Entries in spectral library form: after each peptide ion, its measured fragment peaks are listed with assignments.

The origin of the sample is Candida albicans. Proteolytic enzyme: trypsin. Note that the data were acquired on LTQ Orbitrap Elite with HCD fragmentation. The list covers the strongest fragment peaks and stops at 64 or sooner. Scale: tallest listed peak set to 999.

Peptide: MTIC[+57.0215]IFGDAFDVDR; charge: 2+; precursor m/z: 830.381
101.072	174	?
102.056	153	?
104.054	122	immonium M
110.072	387	?
120.082	999	immonium F
129.103	341	?
130.066	124	?
130.087	169	?
133.044	152	immonium C(cam)
136.077	431	?
143.119	168	?
147.114	239	?
157.134	151	?
159.092	441	?
160.080	136	?
171.114	212	?
173.130	182	?
175.120	543	y1
183.150	131	?
185.129	115	?
186.089	115	?
187.145	128	?
199.109	100	?
201.124	273	?
205.101	205	a2
215.086	327	b2-H2O
215.140	148	?
217.136	175	?
228.135	104	?
230.079	199	?
233.097	261	b2
233.166	125	?
235.109	115	?
245.130	152	?
246.129	289	?
261.160	136	?
263.104	110	?
274.123	308	?
328.170	246	b3-H2O
329.145	201	?
389.218	178	y3
415.199	245	?
526.261	107	?
610.324	128	?
632.348	281	?
639.349	160	?
643.375	106	?
718.389	131	?
722.351	300	y6
832.451	114	?
839.461	117	?
894.396	430	y8
911.477	135	?
951.562	100	?
993.547	104	?
1041.471	711	y9
1103.569	126	?
1125.555	135	?
1152.598	294	?
1154.555	333	y10
1163.603	114	?
1186.521	110	?
1253.632	119	?
1314.579	230	y11
Confidence: 99%